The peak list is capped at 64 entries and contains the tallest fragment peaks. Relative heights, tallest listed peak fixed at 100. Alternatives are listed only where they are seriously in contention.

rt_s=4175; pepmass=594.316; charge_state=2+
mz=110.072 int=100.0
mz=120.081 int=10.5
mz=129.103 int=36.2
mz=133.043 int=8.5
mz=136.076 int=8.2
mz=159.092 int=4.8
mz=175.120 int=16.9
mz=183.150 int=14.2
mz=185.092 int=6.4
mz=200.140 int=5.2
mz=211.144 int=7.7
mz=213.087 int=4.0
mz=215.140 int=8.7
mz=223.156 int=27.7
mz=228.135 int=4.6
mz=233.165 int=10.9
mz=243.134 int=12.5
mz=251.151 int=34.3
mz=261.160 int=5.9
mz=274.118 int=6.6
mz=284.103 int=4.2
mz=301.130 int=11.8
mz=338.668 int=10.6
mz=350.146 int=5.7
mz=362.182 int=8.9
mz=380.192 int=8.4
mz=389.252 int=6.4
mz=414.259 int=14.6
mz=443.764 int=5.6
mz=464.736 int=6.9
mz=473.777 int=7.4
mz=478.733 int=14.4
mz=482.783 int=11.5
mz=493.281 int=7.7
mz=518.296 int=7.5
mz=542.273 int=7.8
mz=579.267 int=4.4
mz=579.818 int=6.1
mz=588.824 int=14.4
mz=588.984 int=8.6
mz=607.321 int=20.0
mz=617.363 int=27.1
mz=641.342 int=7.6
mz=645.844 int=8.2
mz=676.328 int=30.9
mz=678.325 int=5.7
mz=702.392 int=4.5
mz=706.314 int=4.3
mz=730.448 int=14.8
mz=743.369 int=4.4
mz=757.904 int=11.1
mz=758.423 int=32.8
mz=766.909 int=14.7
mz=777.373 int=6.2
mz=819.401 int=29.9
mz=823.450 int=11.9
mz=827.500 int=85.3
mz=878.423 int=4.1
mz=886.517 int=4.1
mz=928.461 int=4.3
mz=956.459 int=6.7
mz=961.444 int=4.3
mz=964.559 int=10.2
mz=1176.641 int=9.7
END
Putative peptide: DWKPLQC[+57.0215]LK
Chance of being right: 90%
Runners-up: none close
Modifications: carbamidomethylation on C7; Matched intensity: 12%; Bonds covered: 2 of 8; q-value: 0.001; Source protein: Clustered mitochondria protein homolog (Cluh, Q5SW19); Measured neutral mass: 1186.617 Da; Order not shown by the fragments: D1-W2, P4-K9
Matched peaks:
- y6, 758.423
- y7, 886.517
- y7^2+, 443.764
- y1-H2O, 129.103
- b2-H2O, 284.103
- a2, 274.118
- C(cam) immonium, 133.043
- W immonium, 159.092
Looks chimeric with: HLEINPDHPIVETLR [z=3] - y1 175.120, b2 251.151, b3 380.192, y3 389.252, b4 493.281, y4 518.296, b5 607.321, y5 617.363, y6 730.448, b7 819.401, y7 827.500, b8 956.459, y8 964.559, y10 1176.641

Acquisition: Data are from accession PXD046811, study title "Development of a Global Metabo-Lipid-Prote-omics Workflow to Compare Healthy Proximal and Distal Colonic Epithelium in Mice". organism=Mus musculus. The enzyme used for digestion was trypsin. Run on Q Exactive HF-X, fragmented with HCD.